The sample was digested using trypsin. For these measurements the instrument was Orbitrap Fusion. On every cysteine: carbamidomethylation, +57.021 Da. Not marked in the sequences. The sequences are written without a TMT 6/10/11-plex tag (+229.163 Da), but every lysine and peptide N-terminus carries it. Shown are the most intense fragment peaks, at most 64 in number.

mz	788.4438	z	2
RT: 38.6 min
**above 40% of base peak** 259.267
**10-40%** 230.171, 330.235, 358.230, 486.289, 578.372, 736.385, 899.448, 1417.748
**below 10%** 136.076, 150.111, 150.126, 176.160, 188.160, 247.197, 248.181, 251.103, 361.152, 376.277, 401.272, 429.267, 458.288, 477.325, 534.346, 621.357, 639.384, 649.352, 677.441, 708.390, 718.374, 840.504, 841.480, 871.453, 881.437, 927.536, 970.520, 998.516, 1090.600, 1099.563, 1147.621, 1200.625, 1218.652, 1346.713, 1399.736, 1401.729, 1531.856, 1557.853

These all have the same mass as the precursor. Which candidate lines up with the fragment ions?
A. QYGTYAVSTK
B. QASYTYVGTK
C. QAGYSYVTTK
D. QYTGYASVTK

Answer: C (QAGYSYVTTK).

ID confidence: 99%
Peak labels: 136.076 is imm. Y | 230.171 is tag ion | 251.103 is YS internal | 330.235 is a1 | 358.230 is b1 | 376.277 is y1 | 401.272 is a2 | 429.267 is b2 | 477.325 is y2 | 486.289 is b3 | 578.372 is y3 | 621.357 is a4 | 649.352 is b4 | 677.441 is y4 | 708.390 is a5 | 718.374 is b5-H2O | 736.385 is b5 | 840.504 is y5 | 871.453 is a6 | 881.437 is b6-H2O | 899.448 is b6 | 927.536 is y6 | 970.520 is a7 | 998.516 is b7 | 1090.600 is y7 | 1099.563 is b8 | 1147.621 is y8 | 1218.652 is y9